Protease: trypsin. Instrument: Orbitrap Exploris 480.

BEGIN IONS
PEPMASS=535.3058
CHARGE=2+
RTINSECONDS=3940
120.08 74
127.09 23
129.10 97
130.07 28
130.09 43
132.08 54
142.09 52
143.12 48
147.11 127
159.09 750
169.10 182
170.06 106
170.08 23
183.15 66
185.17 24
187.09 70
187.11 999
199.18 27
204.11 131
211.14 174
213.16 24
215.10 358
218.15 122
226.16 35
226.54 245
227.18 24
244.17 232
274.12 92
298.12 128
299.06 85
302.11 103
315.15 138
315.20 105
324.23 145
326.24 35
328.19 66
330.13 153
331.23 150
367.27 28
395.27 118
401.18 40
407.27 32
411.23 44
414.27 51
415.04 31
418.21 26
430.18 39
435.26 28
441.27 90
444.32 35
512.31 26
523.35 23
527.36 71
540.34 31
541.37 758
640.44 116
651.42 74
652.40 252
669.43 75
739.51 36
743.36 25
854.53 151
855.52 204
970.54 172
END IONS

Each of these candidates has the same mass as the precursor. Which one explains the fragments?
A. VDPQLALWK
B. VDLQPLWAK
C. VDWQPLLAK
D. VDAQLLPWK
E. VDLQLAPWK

C, VDWQPLLAK. The b and y ions that match come to 4 for A, 6 for B, 9 for C, 4 for D and 5 for E.

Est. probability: 99%
Peak assignments:
a2 187.11
y5 541.37
immonium W 159.09
b2 215.10
y6-NH3 652.40
int. PL 211.14
y8 970.54
y3 331.23
int. PLL 324.23
int. WQ 315.15
y1 147.11
y2 218.15
int. PLLA 395.27
int. DW 302.11
y1-H2O 129.10
int. DW-CO 274.12
y6 669.43
int. PL-CO 183.15
y1-NH3 130.09
b3 401.18
y4 444.32
int. LL-CO 199.18
int. LL 227.18
Looks chimeric with: DVDVILVAPK (2+, m/z 534.82): y2 244.17, b3 330.13, y4 414.27, y5 527.36, y6 640.44, y8 854.53